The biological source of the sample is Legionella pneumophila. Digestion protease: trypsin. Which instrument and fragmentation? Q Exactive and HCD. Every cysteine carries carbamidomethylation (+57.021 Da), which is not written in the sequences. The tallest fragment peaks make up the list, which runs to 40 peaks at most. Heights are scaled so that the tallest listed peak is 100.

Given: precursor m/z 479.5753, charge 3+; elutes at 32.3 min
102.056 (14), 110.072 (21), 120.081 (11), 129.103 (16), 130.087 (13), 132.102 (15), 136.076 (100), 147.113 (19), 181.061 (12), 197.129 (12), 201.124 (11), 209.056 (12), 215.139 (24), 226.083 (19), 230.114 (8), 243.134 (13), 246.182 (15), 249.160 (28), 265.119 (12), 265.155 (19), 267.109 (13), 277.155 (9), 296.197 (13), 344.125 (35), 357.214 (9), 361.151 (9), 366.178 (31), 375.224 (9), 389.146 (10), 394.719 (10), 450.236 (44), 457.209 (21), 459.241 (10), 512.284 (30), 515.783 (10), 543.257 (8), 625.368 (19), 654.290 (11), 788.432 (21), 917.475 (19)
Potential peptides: {"ENYLEYLHEVK": 0.99}
Chemical formula: C66H97N15O21; Precursor error: +4.0 ppm; Backbone bonds with an ion: 8 of 10
Fragment annotation:
102.056 14 a1
110.072 21 H immonium
120.081 11 n/a
129.103 16 y1-H2O
130.087 13 y1-NH3
132.102 15 n/a
136.076 100 Y immonium
147.113 19 y1
181.061 12 n/a
197.129 12 n/a
201.124 11 n/a
209.056 12 n/a
215.139 24 int. LE-CO
226.083 19 b2-H2O
230.114 8 n/a
243.134 13 int. LE
246.182 15 y2
249.160 28 int. YL-CO
265.119 12 n/a
265.155 19 n/a
267.109 13 int. HE
277.155 9 int. YL
296.197 13 n/a
344.125 35 n/a
357.214 9 y3-H2O
361.151 9 n/a
366.178 31 int. HEV
375.224 9 y3
389.146 10 b3-H2O
394.719 10 y6 2+
450.236 44 y7-H2O 2+
457.209 21 n/a
459.241 10 y7 2+
512.284 30 y4
515.783 10 y8 2+
543.257 8 int. EYLH
625.368 19 y5
654.290 11 n/a
788.432 21 y6
917.475 19 y7